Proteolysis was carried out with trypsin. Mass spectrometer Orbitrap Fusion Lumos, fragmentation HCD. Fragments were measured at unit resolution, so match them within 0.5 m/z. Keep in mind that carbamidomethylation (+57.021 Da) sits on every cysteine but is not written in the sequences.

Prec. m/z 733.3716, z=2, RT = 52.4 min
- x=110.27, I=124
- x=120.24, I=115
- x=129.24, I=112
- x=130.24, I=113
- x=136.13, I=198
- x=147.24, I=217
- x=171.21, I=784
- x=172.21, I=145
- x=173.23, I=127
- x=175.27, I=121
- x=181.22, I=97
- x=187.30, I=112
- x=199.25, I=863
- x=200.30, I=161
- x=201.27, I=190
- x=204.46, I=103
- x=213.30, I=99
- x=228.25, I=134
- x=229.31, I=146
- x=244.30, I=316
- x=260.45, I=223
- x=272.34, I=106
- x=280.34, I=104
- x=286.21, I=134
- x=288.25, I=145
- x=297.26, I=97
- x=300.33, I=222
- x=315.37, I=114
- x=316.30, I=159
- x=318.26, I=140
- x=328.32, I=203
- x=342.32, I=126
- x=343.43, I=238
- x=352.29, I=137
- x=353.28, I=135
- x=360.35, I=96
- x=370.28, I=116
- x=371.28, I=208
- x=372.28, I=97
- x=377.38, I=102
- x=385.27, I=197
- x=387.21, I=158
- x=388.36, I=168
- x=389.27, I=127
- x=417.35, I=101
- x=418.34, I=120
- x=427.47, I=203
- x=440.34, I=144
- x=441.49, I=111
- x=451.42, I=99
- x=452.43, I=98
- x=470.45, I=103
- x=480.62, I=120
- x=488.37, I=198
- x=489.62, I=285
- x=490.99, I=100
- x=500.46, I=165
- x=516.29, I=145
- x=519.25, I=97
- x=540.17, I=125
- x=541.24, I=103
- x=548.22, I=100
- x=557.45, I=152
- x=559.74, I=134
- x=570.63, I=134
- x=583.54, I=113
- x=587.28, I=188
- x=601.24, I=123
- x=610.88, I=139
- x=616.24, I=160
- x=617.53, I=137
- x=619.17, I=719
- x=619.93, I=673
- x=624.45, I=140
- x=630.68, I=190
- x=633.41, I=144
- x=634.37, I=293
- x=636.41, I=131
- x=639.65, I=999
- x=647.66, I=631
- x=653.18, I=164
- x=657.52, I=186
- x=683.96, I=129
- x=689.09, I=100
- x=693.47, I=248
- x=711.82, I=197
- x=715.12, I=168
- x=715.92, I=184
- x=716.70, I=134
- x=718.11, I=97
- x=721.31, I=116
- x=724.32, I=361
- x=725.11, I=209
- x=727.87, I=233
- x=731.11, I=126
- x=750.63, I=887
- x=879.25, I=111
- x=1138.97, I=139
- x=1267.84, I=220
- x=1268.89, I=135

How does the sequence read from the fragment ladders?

Precursor: m/z 733.3716; charge: 2+; neutral mass: 1464.729 Da.

y ions in order from the C-terminus, measured from water plus a proton (19.018):
y1 147.24: +128.22 = K/Q
y2 260.45: +113.21 = L/I
y3 388.36: +127.91 = K/Q
y4 489.62: +101.26 = T
y5 636.41: +146.79 = F
y6 693.47: +57.06 = G
y7 750.63: +57.16 = G
y(n) 1267.84: +517.21 = a stretch of undetermined residues
MH+ minus the last y ion: 197.90 = a gap that could be P + T, or V + V

b series, read from the N-terminus, beginning at a proton (1.007):
b2 199.25: +198.24 = a gap that could be P + T, or V + V
b3 328.32: +129.07 = E
b4 385.27: +56.95 = G
b5 516.29: +131.02 = M
b6 587.28: +70.99 = A

Given the precursor mass, the b ion at 587.28 and the y ion at 750.63 break bonds that are 128.83 apart: E

So far the sequence reads [198.24 Da]EGMAEGGFT(K/Q)L(K/Q), with masses in place of the unread parts. Each L may be isoleucine.

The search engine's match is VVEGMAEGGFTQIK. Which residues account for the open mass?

The gap of 198.24 is VV, calculated 198.137.
Calculated mass 1464.728 Da; observed 1464.729 Da.

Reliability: confident, 99%
Ion assignments: y7 (750.63); b2 (199.25); a2 (171.21); precursor-H2O²⁺ (724.32); y4 (489.62); y6 (693.47); y2 (260.45); a3 (300.33); y12 (1267.84); y1 (147.24); b3 (328.32); a5 (488.37); b4 (385.27); b6 (587.28); y3 (388.36); b5 (516.29); y12 13C (1268.89); y5 (636.41); imm(F) (120.24); y1-NH3 (130.24); y1-H2O (129.24); b2-H2O (181.22)